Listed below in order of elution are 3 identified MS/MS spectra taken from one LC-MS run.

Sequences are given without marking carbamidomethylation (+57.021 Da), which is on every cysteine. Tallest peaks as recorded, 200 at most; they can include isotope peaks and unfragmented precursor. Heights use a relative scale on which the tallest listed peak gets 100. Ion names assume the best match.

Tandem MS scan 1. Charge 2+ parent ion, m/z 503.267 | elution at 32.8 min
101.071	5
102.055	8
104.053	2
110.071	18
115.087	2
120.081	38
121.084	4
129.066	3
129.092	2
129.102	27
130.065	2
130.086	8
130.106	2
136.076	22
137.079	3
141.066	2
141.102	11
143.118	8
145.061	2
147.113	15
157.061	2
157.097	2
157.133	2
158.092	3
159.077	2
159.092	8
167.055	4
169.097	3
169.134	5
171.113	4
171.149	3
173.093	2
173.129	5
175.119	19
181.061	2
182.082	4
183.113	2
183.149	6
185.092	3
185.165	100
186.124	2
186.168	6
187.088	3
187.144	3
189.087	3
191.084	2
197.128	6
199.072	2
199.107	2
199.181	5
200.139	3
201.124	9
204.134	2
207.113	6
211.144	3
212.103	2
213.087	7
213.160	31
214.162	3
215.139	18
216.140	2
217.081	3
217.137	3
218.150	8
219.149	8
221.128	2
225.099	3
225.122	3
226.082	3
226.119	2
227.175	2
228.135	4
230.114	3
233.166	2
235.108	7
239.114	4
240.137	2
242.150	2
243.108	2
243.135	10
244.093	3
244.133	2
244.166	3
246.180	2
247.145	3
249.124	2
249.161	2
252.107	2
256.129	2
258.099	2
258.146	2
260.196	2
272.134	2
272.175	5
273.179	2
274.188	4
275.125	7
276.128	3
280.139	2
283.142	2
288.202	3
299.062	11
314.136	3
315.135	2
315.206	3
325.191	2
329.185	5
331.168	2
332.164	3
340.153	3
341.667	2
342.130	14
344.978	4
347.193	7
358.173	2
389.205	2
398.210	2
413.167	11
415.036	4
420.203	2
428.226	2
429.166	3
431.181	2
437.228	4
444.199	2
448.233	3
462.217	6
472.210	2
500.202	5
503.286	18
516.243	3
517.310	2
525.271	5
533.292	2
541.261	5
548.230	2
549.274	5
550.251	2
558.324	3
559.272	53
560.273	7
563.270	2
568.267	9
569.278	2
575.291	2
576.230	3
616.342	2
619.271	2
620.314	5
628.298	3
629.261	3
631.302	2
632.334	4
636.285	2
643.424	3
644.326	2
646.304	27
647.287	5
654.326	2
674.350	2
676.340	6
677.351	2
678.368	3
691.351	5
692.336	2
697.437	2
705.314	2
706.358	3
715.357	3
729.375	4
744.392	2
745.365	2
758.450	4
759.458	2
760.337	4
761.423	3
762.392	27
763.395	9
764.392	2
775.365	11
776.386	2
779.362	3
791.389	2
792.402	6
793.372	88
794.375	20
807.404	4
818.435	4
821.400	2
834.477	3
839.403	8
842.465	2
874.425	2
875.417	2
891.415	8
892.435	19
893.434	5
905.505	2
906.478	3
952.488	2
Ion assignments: 147.113 (y_1 +K) | 218.150 (y_2 +A) | 347.193 (y_3 +E) | 462.217 (y_4 +D) | 559.272 (y_5 +P) | 280.139 (y_5²⁺) | 646.304 (y_6 +S) | 793.372 (y_7 +F) | 892.435 (y_8 +V) | 213.160 (b_2 +IV) | 129.102 (y_1-H2O) | 130.086 (y_1-NH3) | 200.139 (y_2-H2O) | 201.124 (y_2-NH3) | 329.185 (y_3-H2O) | 541.261 (y_5-H2O) | 628.298 (y_6-H2O) | 775.365 (y_7-H2O) | 874.425 (y_8-H2O) | 875.417 (y_8-NH3) | 185.165 (a_2) | 157.097 (internal SP-CO) | 185.092 (internal SP) | 207.113 (internal FS-CO) | 213.087 (internal PD) | 219.149 (internal VF-CO) | 235.108 (internal FS) | 247.145 (internal VF) | 342.130 (internal PDE) | 413.167 (internal PDEA) | 102.055 (imm E) | 120.081 (imm F) | 121.084 (imm F M+1) | 130.106 (y_1-H2O M+1) | 186.168 (a_2 M+1) | 214.162 (b_2 M+1) | 560.273 (y_5 M+1) | 794.375 (y_7 M+1) | 893.434 (y_8 M+1)
Candidates, best first:
  IVFSPDEAK (prob. 99%)

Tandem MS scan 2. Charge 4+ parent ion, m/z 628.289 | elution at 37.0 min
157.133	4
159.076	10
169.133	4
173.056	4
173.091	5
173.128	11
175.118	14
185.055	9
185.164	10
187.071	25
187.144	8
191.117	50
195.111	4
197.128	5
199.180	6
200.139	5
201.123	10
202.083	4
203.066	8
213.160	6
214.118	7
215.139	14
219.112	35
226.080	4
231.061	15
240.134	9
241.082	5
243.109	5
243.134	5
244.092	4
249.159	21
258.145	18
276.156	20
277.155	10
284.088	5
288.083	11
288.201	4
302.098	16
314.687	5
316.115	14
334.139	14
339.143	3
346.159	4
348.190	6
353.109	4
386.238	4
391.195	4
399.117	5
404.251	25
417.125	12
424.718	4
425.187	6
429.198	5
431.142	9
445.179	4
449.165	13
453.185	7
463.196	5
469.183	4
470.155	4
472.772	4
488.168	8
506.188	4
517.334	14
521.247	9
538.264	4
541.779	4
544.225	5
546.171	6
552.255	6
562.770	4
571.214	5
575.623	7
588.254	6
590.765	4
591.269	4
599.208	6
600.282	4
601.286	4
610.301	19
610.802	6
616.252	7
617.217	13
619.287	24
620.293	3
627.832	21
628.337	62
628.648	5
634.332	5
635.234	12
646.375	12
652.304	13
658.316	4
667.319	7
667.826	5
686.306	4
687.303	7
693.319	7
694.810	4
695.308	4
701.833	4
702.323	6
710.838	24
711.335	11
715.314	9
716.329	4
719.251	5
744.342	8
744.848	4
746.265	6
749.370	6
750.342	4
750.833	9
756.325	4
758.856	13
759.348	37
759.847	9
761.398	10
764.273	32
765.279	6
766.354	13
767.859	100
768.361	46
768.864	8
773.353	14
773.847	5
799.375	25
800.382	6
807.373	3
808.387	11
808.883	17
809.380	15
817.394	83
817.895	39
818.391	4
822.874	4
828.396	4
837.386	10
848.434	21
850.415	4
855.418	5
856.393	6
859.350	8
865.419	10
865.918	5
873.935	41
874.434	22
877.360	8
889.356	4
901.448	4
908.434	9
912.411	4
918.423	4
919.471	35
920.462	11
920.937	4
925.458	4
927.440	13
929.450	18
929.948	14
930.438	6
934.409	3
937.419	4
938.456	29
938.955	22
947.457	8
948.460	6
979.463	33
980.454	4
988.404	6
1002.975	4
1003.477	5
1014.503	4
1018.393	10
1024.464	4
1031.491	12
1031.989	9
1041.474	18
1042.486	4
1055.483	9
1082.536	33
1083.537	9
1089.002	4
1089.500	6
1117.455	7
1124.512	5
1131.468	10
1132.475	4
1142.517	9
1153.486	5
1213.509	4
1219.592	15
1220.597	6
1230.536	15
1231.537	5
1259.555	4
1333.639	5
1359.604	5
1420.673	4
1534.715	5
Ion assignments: 276.156 (y_2 +EK) | 404.251 (y_3 +K) | 517.334 (y_4 +I) | 646.375 (y_5 +E) | 761.398 (y_6 +D) | 848.434 (y_7 +S) | 424.718 (y_7²⁺) | 919.471 (y_8 +A) | 1082.536 (y_9 +Y) | 1219.592 (y_10 +H) | 610.301 (y_10²⁺) | 1333.639 (y_11 +N) | 667.319 (y_11²⁺) | 1420.673 (y_12 +S) | 710.838 (y_12²⁺) | 1534.715 (y_13 +N) | 767.859 (y_13²⁺) | 817.394 (y_14²⁺ +V) | 873.935 (y_15²⁺ +L) | 938.456 (y_16²⁺ +E) | 1002.975 (y_17²⁺ +E) | 1031.491 (y_18²⁺ +G) | 1089.002 (y_19²⁺ +D) | 219.112 (b_2 +FA) | 334.139 (b_3 +D) | 449.165 (b_4 +D) | 506.188 (b_5 +G) | 635.234 (b_6 +E) | 764.273 (b_7 +E) | 877.360 (b_8 +L) | 258.145 (y_2-H2O) | 386.238 (y_3-H2O) | 314.687 (y_5-H2O²⁺) | 658.316 (y_11-H2O²⁺) | 701.833 (y_12-H2O²⁺) | 702.323 (y_12-NH3²⁺) | 758.856 (y_13-H2O²⁺) | 759.348 (y_13-NH3²⁺) | 808.387 (y_14-H2O²⁺) | 808.883 (y_14-NH3²⁺) | 865.419 (y_15-NH3²⁺) | 929.450 (y_16-H2O²⁺) | 617.217 (b_6-H2O) | 746.265 (b_7-H2O) | 859.350 (b_8-H2O) | 988.404 (b_18-H2O²⁺) | 191.117 (a_2) | 837.386 (parent³⁺) | 159.076 (internal AS) | 173.056 (internal DG) | 185.055 (internal SD-H2O) | 185.164 (internal LV-CO) | 187.071 (internal AD) | 202.083 (internal NS) | 203.066 (internal SD) | 213.160 (internal LV) | 214.118 (internal VN) | 215.139 (internal EL-CO) | 231.061 (internal DD) | 243.134 (internal EL) | 288.083 (internal DDG) | 302.098 (internal ADD) | 316.115 (internal GEE) | 339.143 (internal SNH) | 417.125 (internal DDGE) | 429.198 (internal GEEL) | 431.142 (internal DGEE) | 453.185 (internal NSNH) | 610.802 (y_10²⁺ M+1) | 667.826 (y_11²⁺ M+1) | 711.335 (y_12²⁺ M+1) | 759.847 (y_13-NH3²⁺ M+1) | 765.279 (b_7 M+1) | 768.361 (y_13²⁺ M+1) | 768.864 (y_13²⁺ M+2) | 809.380 (y_14-NH3²⁺ M+1) | 817.895 (y_14²⁺ M+1) | 818.391 (y_14²⁺ M+2) | 865.918 (y_15-NH3²⁺ M+1) | 874.434 (y_15²⁺ M+1) | 929.948 (y_16-H2O²⁺ M+1) | 938.955 (y_16²⁺ M+1) | 1003.477 (y_17²⁺ M+1) | 1031.989 (y_18²⁺ M+1) | 1083.537 (y_9 M+1) | 1089.500 (y_19²⁺ M+1) | 1220.597 (y_10 M+1)
Candidates, best first:
  FADDGEELVNSNHYASDEIKEK (prob. 99%)

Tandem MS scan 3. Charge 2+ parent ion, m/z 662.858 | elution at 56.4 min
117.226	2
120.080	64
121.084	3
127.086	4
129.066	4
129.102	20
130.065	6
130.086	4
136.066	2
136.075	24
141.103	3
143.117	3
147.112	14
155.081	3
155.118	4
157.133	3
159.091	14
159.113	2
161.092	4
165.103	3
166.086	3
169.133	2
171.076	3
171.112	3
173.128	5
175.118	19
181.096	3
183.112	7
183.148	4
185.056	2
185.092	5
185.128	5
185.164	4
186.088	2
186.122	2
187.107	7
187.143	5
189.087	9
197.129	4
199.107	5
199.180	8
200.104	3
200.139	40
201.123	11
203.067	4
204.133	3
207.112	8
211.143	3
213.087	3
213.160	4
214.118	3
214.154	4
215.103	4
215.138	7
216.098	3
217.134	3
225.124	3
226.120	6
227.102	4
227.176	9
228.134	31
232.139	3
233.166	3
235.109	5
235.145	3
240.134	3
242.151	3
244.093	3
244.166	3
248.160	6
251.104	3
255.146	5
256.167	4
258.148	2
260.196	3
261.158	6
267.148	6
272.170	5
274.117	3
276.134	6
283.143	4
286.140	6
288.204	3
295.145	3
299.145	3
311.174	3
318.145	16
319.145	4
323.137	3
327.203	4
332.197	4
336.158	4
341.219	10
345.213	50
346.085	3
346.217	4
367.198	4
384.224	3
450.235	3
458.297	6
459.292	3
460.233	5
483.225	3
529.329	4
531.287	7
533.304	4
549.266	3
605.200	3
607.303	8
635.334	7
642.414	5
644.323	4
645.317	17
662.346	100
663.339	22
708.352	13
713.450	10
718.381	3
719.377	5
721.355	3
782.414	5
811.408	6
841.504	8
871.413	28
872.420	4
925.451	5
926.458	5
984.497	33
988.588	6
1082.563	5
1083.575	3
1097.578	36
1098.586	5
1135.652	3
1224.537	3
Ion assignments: 175.118 (y_1 +R) | 272.170 (y_2 +P) | 460.233 (y_4 +GM) | 607.303 (y_5 +F) | 708.352 (y_6 +T) | 871.413 (y_7 +Y) | 984.497 (y_8 +L) | 1097.578 (y_9 +I) | 228.134 (b_2 +NI) | 341.219 (b_3 +I) | 255.146 (y_2-NH3) | 200.139 (a_2) | 120.080 (imm F) | 136.075 (imm Y) | 121.084 (imm F M+1) | 872.420 (y_7 M+1) | 1098.586 (y_9 M+1)
Candidates, best first:
  NIILYTFGMPR (prob. 99%)
Looks chimeric with: TSFFQALAIPTK (2+), giving 147.112 (y_1) | 189.087 (b_2) | 248.160 (y_2) | 336.158 (b_3) | 345.213 (y_3) | 458.297 (y_4) | 483.225 (b_4) | 642.414 (y_6) | 713.450 (y_7) | 988.588 (y_9) | 1135.652 (y_10)

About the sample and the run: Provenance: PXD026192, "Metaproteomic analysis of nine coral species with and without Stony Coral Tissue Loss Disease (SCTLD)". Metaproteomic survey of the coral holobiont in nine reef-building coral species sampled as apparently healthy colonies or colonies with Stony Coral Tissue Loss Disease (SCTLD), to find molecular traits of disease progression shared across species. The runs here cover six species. Digestion was done with trypsin. Which instrument? Orbitrap Fusion Lumos.